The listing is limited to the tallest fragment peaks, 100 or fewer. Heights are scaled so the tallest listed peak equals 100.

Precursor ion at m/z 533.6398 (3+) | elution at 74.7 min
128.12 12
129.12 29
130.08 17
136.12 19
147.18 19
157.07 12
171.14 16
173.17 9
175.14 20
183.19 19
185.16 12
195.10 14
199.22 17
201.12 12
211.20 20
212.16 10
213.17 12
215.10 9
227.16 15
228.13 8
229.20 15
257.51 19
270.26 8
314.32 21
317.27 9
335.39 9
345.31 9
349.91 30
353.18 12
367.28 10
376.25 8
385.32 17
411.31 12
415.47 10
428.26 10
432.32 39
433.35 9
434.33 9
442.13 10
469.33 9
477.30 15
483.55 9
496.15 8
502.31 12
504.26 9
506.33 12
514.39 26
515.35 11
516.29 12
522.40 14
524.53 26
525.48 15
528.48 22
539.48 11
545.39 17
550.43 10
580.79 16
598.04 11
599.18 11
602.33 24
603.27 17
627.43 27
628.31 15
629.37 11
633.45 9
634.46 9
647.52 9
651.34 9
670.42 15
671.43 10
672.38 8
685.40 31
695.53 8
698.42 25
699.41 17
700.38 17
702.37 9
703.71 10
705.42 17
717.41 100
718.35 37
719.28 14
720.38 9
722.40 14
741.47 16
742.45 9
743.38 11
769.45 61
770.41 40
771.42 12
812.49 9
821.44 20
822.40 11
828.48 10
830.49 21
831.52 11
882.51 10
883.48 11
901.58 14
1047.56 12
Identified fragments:
175.14	y1
345.31	y3
432.32	y4
545.39	y5
602.33	y6
717.41	y7
830.49	y8
901.58	y9
367.28	b3
514.39	b4
627.43	b5
314.32	b5 2+
698.42	b6
349.91	b6 2+
769.45	b7
385.32	b7 2+
882.51	b8
129.12	a1
433.35	y4 isotope
515.35	b4 isotope
628.31	b5 isotope
718.35	y7 isotope
831.52	y8 isotope
ID: RPLM(+15.99)LAALN(+0.98)GLSVAR (confidence 98%)
Calculated monoisotopic mass: 1597.8974 Da; Error: +0.1 ppm; Intensity explained: 37%; Cleavages seen: 11 of 14; Neutral mass: 1597.898 Da

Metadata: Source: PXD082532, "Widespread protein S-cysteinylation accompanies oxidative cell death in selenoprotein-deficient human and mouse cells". Species in the dataset: Homo sapiens and Mus musculus. The study asks whether disrupting selenocysteine metabolism upstream of GPX4 drives oxidative cell death, measuring protein S-cysteinylation. PSTK-knockout human HT-1080 cells and Txnrd1-knockout mouse Pfa1 cells were treated with or without buthionine sulfoximine to deplete glutathione, in the presence of liproxstatin-1, and cysteinylated, NEM-capped and unmodified cysteines were quantified in the same run. Sample conditions: extract: in-gel tryptic digest. The proteins underwent trypsin digestion. Instrument used: Orbitrap Fusion Lumos. Fragmentation used: HCD. Fragment tolerance: 0.5 m/z.